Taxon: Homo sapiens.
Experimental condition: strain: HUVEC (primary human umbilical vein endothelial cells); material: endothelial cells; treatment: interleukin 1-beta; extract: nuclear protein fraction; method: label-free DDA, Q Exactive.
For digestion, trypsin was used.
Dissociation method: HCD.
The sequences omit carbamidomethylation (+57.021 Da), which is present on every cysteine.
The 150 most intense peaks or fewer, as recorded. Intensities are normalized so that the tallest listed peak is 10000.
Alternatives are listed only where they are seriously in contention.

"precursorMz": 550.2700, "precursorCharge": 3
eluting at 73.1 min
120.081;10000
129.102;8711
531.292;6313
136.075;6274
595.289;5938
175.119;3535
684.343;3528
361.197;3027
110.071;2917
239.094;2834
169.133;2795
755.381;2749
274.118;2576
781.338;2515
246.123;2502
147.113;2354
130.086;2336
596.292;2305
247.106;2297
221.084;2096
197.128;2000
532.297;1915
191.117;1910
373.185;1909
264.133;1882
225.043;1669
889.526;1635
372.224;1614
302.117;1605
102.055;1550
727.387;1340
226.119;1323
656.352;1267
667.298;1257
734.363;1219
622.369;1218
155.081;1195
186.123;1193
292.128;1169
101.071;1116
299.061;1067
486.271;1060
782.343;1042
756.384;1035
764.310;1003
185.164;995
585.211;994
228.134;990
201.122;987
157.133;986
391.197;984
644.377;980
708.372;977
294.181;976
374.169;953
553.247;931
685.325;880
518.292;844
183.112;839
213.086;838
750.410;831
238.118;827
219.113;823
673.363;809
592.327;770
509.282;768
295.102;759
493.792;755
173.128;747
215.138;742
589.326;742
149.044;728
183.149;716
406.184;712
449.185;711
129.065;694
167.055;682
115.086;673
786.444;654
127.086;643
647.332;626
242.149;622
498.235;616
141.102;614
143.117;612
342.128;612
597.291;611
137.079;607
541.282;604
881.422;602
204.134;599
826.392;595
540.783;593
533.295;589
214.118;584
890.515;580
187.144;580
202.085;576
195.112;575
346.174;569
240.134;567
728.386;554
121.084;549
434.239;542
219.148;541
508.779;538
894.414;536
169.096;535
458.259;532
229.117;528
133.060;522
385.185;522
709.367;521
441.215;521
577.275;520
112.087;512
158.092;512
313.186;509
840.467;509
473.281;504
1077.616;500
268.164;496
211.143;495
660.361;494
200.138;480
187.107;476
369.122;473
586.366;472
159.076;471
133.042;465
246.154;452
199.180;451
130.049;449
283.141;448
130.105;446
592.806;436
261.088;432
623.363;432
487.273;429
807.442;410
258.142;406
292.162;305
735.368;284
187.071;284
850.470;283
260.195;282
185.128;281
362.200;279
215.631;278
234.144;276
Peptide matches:
- RGFPPEAINNFCAR: 99%
Chemical formula: C72H109N23O20S; Calculated monoisotopic mass: 1647.7940 Da; Mass error: -3.5 ppm; Matched intensity: 23%; Protein match: Glutamine--tRNA ligase (QARS1, P47897); Position in protein: 525-538
Marked peaks:
102.055 immonium E
112.087 immonium R-NH3
120.081 immonium F
121.084 immonium F isotope
133.042 immonium C(cam)
158.092 y(1)-NH3
175.119 y(1)
246.154 y(2)
361.197 b(3)
362.200 b(3) isotope
406.184 y(3)
498.235 y(13)+++
553.247 y(4)
656.352 a(6)
667.298 y(5)
684.343 b(6)
727.387 a(7)
728.386 a(7) isotope
755.381 b(7)
756.384 b(7) isotope
764.310 y(6)-NH3
781.338 y(6)
782.343 y(6) isotope
894.414 y(7)